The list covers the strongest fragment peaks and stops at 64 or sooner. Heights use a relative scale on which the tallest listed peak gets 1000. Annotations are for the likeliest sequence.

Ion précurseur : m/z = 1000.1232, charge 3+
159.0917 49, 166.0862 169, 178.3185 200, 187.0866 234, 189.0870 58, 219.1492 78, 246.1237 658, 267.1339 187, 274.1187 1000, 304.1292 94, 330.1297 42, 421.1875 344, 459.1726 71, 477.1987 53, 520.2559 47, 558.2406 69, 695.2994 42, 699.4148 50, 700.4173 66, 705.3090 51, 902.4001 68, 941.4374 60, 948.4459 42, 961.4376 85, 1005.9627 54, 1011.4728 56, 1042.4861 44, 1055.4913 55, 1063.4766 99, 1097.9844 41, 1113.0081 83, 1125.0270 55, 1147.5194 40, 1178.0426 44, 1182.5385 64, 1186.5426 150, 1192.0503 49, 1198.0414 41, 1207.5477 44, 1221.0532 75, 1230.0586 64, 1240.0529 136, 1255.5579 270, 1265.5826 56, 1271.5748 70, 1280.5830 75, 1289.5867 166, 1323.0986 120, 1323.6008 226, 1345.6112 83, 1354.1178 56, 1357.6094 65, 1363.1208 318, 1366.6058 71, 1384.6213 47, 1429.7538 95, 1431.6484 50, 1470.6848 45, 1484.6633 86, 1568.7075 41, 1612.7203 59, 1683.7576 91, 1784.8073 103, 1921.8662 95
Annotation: y1 +F 166.0862, y2 +T 267.1339, y10 1255.5579, y12 +TQ 1484.6633, y13 +Q 1612.7203, y14 +A 1683.7576, y15 +T 1784.8073, y16 +H 1921.8662, y16(2+) 961.4376, y19(2+) +VEV 1125.0270, y20(2+) +D 1182.5385, y21(2+) +D 1240.0529, y22(2+) +V 1289.5867, y23(2+) +F 1363.1208, b2 +SW 274.1187, b3 +F 421.1875, b4 +V 520.2559, b20(2+) 1192.0503, b21(2+) +F 1265.5826, b22(2+) +N[Deamidated] 1323.0986, b23(2+) +S 1366.6058, y22-H2O(2+) 1280.5830, y23-H2O(2+) 1354.1178, b23-H2O(2+) 1357.6094, a2 246.1237, internal ST 189.0870, internal VDD 330.1297, internal DDVE 459.1726, internal FVDD 477.1987, W immonium 159.0917, b22(2+) 13C 1323.6008
Candidate: SWFVDDVEVHTAQTQPREEQFN[Deamidated]STF
How sure: 0.98
Elemental formula: C133H188N34O46
Bond coverage: 16 of 24
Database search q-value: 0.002
Residues the ladder does not order: S1-W2, V7-V9, T14-Q15, P16-Q20

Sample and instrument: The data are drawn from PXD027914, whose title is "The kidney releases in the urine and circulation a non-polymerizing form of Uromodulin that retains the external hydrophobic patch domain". This sample is of Homo sapiens origin. Sample conditions: method: Orbitrap Fusion Lumos, chymotrypsin digest, EThcD. Cleaved with chymotrypsin. The experiment used HCD for fragmentation.